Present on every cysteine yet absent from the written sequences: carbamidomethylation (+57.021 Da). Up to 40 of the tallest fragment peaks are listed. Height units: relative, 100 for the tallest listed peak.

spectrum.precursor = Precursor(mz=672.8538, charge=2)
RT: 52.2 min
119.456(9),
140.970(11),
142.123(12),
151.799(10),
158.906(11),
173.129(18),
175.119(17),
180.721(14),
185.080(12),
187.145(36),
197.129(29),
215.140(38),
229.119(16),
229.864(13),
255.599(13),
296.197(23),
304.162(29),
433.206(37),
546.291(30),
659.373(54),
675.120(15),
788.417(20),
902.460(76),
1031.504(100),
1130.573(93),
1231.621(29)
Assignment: ITVENELIEER (very high, 99%)
Modifications: none; Calculated monoisotopic mass: 1343.6933 Da; Explained intensity: 82%; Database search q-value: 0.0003; Source protein: Osmiophilic body protein G377 (PBANKA_1463000, A0A509B231); Residues: 614-624; Residues whose order the peaks leave open: none
Fragment matches:
175.119 y1
187.145 a2
197.129 b2-H2O
215.140 b2
229.119 int VE
296.197 b3-H2O
304.162 y2
433.206 y3
546.291 y4
659.373 y5
788.417 y6
902.460 y7
1031.504 y8
1130.573 y9
1231.621 y10

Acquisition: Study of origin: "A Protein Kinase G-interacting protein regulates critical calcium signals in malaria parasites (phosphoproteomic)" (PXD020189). Organism(s): Plasmodium berghei ANKA. Experimental condition: strain: ANKA. Protease: trypsin. Analysis was carried out on Orbitrap Fusion Lumos.